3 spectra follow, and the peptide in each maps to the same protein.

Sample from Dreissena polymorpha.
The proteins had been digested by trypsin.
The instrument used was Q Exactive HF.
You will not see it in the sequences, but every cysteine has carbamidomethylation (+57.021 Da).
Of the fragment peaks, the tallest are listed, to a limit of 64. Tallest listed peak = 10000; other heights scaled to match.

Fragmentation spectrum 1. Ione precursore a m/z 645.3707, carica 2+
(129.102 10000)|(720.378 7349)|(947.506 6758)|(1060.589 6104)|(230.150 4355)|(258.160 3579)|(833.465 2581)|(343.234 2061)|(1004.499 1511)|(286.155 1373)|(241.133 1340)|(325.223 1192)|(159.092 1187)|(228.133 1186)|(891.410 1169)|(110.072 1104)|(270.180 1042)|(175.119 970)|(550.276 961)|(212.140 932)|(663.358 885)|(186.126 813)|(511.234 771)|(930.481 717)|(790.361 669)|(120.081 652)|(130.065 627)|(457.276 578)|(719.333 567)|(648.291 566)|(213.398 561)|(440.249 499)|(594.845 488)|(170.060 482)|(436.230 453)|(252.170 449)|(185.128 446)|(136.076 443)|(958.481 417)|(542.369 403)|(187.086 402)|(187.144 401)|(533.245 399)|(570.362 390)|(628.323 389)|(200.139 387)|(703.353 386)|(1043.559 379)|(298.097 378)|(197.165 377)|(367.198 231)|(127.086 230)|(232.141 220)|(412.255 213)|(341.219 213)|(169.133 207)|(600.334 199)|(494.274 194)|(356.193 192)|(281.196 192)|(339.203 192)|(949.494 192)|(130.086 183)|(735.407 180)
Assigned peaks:
m/z 120.08: imm F
m/z 175.12: y1
m/z 200.14: internal-IN-CO
m/z 212.14: b2-H2O
m/z 228.13: internal-IN
m/z 230.15: b2
m/z 232.14: y2
m/z 325.22: b3-H2O
m/z 341.22: internal-INI
m/z 343.23: b3
m/z 436.23: y4
m/z 440.25: b4-NH3
m/z 457.28: b4
m/z 533.25: y5-NH3
m/z 542.37: a5
m/z 550.28: y5
m/z 570.36: b5
m/z 594.85: y11^2+
m/z 663.36: y6
m/z 703.35: y7-NH3
m/z 720.38: y7
m/z 833.47: y8
m/z 930.48: y9-NH3
m/z 947.51: y9
m/z 1043.56: y10-NH3
m/z 1060.59: y10
Shortlist:
#1 TKINIGINGFGR, probability 0.99

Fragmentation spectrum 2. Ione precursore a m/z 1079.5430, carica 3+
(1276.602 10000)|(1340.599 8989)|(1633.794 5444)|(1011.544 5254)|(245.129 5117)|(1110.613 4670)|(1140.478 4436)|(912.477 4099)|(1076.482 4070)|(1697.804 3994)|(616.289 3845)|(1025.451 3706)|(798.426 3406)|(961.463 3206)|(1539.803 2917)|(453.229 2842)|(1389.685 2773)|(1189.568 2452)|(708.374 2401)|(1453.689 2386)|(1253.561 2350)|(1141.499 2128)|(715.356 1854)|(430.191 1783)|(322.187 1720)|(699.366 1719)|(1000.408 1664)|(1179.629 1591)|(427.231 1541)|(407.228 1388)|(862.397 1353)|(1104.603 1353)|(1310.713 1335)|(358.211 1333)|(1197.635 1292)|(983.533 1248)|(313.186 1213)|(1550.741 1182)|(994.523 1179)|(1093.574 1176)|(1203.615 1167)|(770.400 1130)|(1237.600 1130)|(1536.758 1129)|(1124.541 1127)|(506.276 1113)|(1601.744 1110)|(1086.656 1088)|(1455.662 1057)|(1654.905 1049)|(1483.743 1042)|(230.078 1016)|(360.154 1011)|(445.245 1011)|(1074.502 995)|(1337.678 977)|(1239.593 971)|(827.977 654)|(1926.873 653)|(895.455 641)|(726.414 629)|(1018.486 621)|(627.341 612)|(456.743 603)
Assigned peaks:
m/z 230.08: internal-ND
m/z 245.13: internal-PF
m/z 313.19: internal-VNV
m/z 322.19: y2
m/z 358.21: internal-PFI
m/z 360.15: internal-DPF
m/z 430.19: internal-SIND
m/z 445.25: internal-PFIS
m/z 453.23: y3
m/z 456.74: b9^2+
m/z 506.28: b10^2+
m/z 616.29: y4
m/z 699.37: b7
m/z 715.36: y5
m/z 770.40: b15^2+
m/z 798.43: b8
m/z 862.40: y6
m/z 895.46: b9-NH3
m/z 912.48: b9
m/z 961.46: y7-CH4SO
m/z 983.53: b19-H2O^2+
m/z 994.52: b10-NH3
m/z 1011.54: b10
m/z 1025.45: y7
m/z 1076.48: y8-CH4SO
m/z 1093.57: b11-NH3
m/z 1110.61: b11
m/z 1140.48: y8
m/z 1179.63: b12-H2O
m/z 1189.57: y9-CH4SO
m/z 1197.64: b12
m/z 1253.56: y9
m/z 1276.60: y10-CH4SO
m/z 1310.71: b13
m/z 1340.60: y10
m/z 1389.69: y11-CH4SO
m/z 1453.69: y11
m/z 1536.76: y12-CH4SO
m/z 1539.80: b15
m/z 1633.79: y13-CH4SO
m/z 1697.80: y13
m/z 1926.87: y15
Shortlist:
#1 AALEKGEVNVVSINDPFISLDYM[Oxidation]VYMFR, probability 0.99

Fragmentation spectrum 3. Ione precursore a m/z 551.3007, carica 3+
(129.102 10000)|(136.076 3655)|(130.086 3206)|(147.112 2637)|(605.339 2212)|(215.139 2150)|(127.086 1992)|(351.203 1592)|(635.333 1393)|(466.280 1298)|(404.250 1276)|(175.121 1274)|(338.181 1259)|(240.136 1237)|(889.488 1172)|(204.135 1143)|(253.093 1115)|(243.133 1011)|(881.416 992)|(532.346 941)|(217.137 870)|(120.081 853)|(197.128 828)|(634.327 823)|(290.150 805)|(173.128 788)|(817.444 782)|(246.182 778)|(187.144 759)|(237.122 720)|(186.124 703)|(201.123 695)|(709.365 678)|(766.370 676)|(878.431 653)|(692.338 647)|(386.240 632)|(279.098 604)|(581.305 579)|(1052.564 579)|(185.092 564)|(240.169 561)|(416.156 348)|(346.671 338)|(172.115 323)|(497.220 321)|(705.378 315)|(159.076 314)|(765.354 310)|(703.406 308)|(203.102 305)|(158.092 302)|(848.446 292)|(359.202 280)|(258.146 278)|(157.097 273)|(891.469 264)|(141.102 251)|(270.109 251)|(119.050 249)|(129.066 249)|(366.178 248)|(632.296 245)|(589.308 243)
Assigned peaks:
m/z 129.10: y1-H2O
m/z 130.09: y1-NH3
m/z 136.08: imm Y
m/z 147.11: y1
m/z 215.14: a2
m/z 240.14: internal-SAV-H2O
m/z 243.13: b2
m/z 246.18: y2
m/z 258.15: internal-SAV
m/z 386.24: y4-H2O
m/z 404.25: y4
m/z 532.35: y5
m/z 705.38: y13^2+
m/z 878.43: b8
m/z 889.49: y8
m/z 1052.56: y9
Shortlist:
#1 LEKGATYDEIKSAVK, probability 0.99

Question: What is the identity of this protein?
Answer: Glyceraldehyde-3-phosphate dehydrogenase (DPMN_123012, A0A9D4GTI0).

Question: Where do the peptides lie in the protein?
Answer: TKINIGINGFGR (2-13), AALEKGEVNVVSINDPFISLDYMVYMFR (21-48), LEKGATYDEIKSAVK (249-263).

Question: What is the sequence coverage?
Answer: 55 of 337 residues (16%).